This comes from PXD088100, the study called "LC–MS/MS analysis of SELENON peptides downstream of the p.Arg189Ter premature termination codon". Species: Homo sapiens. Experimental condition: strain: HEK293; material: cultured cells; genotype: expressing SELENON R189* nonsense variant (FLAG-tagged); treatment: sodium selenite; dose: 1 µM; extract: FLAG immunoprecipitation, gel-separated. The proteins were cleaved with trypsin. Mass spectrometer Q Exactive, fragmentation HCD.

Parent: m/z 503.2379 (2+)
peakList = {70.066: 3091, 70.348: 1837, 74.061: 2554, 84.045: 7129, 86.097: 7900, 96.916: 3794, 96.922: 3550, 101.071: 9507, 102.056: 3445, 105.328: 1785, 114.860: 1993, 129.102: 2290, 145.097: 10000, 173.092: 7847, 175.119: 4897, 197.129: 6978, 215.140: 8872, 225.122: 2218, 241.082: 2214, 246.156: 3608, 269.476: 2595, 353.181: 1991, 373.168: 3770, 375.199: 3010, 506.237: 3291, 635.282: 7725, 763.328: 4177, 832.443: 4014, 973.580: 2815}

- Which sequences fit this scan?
  ELQEMEAR, probability 99%

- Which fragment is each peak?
  84.045 E-H2O immonium
86.097 L/I immonium
101.071 Q immonium
102.056 a(1)
175.119 y(1)
215.140 a(2)
225.122 b(2)-H2O
246.156 y(2)
353.181 b(3)-H2O
373.168 y(6)-H2O²⁺
375.199 y(3)
506.237 y(4)
635.282 y(5)

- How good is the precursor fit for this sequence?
  Taking 503.2371 as the calculated m/z, the error equals +1.5 ppm.

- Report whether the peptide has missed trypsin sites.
  No missed sites.